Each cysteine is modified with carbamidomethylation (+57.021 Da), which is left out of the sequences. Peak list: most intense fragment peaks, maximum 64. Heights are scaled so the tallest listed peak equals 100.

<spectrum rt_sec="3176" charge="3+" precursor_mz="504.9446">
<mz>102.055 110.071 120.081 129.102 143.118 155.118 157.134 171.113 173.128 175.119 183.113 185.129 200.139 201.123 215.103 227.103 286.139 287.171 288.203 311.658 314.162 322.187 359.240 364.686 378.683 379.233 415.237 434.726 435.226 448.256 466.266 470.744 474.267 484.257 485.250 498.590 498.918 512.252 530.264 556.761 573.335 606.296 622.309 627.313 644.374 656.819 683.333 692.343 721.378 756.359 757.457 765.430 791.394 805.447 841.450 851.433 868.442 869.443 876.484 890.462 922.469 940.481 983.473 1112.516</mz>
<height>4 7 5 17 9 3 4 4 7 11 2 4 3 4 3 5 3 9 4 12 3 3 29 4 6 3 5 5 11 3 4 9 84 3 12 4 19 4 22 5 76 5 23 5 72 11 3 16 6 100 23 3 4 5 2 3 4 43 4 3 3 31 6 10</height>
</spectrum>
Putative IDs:
  [Delta:H(2)C(2)]-KLM[Oxidation]DPELAVDALR: long shot
Peak identities: 756.36 b6; 474.27 y4; 573.34 y5; 644.37 y6; 869.44 b7; 940.48 b8; 359.24 y3; 757.46 y7; 530.26 b4; 175.12 y1; 435.23 b7²⁺; 143.12 AV-CO internal; 287.17 y5²⁺; 470.74 b8²⁺; 378.68 b6²⁺; 627.31 b5; 805.45 b7-CH4SO; 227.10 PE internal; 415.24 b3; 102.06 immonium E; 171.11 AV internal; 157.13 LA-CO internal; 876.48 b8-CH4SO; 185.13 LA internal; 466.27 b4-CH4SO; 288.20 y2; 512.25 b4-H2O; 922.47 b8-H2O; 155.12 b1; 215.10 VD internal; 286.14 AVD internal; 314.16 b5²⁺; 851.43 b7-H2O; 379.23 y7²⁺; 841.45 a7

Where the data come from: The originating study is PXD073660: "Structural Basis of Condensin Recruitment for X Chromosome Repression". In terms of species, the sample is from Caenorhabditis elegans. Proteins were proteolysed with trypsin. The spectra were recorded on Orbitrap Ascend.